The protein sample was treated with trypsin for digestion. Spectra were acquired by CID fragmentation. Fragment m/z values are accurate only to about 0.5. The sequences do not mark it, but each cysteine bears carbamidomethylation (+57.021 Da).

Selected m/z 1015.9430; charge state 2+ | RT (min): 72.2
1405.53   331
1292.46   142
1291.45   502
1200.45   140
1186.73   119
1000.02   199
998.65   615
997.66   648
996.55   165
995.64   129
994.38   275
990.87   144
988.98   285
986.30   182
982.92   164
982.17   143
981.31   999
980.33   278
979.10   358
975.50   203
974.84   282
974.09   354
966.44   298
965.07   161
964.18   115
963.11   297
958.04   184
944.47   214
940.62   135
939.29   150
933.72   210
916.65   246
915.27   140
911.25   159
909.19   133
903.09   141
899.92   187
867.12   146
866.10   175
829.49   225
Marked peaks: y9 at 979.10, y13 at 1291.45, y14 at 1405.53, y17^2 at 899.92, b9 at 981.31, b9 13C at 982.17, y13 13C at 1292.46
Candidate: TMFFVNPSGAGPFDDN(deam)GEK
Chance of being right: 0.50